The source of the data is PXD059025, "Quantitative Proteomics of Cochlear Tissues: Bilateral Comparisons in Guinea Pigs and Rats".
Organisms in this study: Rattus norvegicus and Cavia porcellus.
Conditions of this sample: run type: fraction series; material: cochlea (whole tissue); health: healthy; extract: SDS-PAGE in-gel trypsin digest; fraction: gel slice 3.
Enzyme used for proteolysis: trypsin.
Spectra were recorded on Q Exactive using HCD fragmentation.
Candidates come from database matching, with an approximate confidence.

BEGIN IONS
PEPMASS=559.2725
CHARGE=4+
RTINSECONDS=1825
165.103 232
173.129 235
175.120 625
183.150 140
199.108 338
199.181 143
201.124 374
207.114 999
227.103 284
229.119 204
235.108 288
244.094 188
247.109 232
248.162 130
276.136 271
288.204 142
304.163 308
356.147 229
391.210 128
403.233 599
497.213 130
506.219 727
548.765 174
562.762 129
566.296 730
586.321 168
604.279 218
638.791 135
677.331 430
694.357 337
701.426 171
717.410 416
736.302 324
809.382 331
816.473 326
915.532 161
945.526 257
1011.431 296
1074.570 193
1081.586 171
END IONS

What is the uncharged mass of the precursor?
Applying (m/z − 1.00728) × 4 yields 2233.061 Da.

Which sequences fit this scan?
FQSSHHATDITSLDQYVER
Probability correct: 99%
Close rivals: none

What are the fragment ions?
SL-CO internal 173.13, y(1) 175.12, SL internal 201.12, DI internal 229.12, DQ internal 244.09, b(2) 276.14, y(2) 304.16, y(3) 403.23, b(9)-H2O 2+ 497.21, b(9) 2+ 506.22, b(10) 2+ 562.76, y(4) 566.30, b(11)-H2O 2+ 604.28, y(5)-NH3 677.33, y(5) 694.36, y(6) 809.38, b(9) 1011.43